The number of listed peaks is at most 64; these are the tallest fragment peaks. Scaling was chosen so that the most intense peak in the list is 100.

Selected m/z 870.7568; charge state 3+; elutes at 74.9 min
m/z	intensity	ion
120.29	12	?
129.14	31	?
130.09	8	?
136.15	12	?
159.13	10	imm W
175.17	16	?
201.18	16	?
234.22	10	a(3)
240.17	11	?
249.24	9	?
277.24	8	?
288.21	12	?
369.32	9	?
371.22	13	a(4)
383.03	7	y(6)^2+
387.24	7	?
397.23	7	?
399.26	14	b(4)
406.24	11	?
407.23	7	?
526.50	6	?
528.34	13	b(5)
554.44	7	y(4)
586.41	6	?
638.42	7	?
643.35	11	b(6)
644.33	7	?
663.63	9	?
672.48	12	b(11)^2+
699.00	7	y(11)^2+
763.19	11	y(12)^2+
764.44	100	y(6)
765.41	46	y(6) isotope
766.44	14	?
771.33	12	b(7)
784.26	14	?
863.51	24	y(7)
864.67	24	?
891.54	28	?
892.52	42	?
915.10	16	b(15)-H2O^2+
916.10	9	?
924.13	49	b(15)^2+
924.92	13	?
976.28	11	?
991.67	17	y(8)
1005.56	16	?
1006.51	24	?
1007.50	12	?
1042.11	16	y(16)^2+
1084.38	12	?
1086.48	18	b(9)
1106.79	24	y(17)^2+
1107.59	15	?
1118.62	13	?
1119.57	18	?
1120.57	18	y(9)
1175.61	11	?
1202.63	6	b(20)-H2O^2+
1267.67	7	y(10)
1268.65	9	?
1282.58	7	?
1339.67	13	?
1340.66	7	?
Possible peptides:
  GGFHEDQWEKEFEKVPLFMSR[+14.0157]	more likely than not
Observed mass: 2609.249 Da

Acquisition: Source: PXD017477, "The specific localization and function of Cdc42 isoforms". The sample was prepared from Homo sapiens. Proteins were cut into peptides with trypsin. Mass spectrometer Orbitrap Fusion, fragmentation HCD. Fragment tolerance: 0.5 m/z.